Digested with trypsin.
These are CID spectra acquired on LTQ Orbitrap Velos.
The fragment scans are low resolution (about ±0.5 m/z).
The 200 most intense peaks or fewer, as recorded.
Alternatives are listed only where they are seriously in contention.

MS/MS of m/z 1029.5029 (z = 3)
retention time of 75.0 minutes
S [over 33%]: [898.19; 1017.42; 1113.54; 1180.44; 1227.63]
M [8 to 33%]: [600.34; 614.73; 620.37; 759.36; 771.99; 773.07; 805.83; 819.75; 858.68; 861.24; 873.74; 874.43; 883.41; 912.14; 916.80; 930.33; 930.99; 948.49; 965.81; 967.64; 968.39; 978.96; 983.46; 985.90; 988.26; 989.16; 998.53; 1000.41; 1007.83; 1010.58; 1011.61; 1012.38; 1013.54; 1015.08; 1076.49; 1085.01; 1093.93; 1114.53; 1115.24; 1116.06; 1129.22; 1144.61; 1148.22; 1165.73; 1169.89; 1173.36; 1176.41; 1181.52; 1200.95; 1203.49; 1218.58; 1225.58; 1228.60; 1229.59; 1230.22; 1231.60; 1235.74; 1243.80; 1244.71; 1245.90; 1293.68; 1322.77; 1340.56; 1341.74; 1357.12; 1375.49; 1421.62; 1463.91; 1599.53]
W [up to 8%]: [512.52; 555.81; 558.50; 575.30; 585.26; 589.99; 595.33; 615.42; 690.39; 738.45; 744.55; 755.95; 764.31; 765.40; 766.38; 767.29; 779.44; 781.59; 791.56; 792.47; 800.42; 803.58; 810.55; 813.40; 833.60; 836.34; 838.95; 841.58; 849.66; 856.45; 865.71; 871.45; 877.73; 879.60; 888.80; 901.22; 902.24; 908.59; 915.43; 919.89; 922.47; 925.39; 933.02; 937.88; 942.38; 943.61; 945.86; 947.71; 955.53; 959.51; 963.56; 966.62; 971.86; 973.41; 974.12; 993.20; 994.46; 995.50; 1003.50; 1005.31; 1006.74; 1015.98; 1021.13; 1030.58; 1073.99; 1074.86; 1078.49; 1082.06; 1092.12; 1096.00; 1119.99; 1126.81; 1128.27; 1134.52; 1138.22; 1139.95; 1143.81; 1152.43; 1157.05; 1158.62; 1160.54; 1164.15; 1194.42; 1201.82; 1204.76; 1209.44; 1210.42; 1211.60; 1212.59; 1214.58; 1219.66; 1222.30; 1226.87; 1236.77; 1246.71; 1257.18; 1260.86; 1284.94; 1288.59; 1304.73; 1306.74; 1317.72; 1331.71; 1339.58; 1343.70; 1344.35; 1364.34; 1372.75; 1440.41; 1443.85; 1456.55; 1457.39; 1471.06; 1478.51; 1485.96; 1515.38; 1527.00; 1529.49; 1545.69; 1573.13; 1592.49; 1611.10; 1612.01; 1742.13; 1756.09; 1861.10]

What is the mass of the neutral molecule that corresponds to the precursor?
3085.487 Da, calculated as (m/z − 1.00728) × 3.

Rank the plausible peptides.
AASISAVSDNLITGELGFINPDYYEAEAR
Estimated confidence: 99%

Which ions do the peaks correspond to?
* 575.30 = y5
* 738.45 = y6
* 1113.54 = y9
* 1227.63 = y10
* 1340.56 = y11
* 1200.95 = y21²⁺
* 1293.68 = y23²⁺
* 600.34 = b7
* 1243.80 = b13
* 771.99 = b16²⁺
* 874.43 = b18²⁺
* 930.99 = b19²⁺
* 1093.93 = b22²⁺
* 1357.12 = b26²⁺
* 1421.62 = b27²⁺
* 883.41 = y7-H2O
* 998.53 = y8-H2O
* 1011.61 = b11-H2O
* 1114.53 = y9 isotope
* 1228.60 = y10 isotope

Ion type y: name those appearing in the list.
y5, y6, y9, y10, y11, y21 and y23.